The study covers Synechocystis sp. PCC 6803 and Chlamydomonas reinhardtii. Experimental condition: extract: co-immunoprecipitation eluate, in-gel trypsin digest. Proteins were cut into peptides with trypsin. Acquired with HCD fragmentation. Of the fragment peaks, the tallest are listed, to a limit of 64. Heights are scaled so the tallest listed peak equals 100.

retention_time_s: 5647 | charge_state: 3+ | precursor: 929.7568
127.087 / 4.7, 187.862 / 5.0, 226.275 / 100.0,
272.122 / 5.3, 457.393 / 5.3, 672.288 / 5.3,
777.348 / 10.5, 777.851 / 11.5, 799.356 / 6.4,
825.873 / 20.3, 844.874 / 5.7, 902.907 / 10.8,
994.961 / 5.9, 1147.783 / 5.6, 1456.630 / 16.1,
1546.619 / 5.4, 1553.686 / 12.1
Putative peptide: AEAAAAAGDAPSPGPPPVEYDEFESWR
Assignment confidence: tentative
Could also be: none found
Precursor neutral mass: 2786.249 Da
Explained peaks: 825.87 [y13^2], 1456.63 [y11], 1553.69 [y12], 777.85 [y12^2 iso1], 902.91 [y15^2], 777.35 [y12^2], 799.36 [b10], 994.96 [y17^2], 272.12 [b3]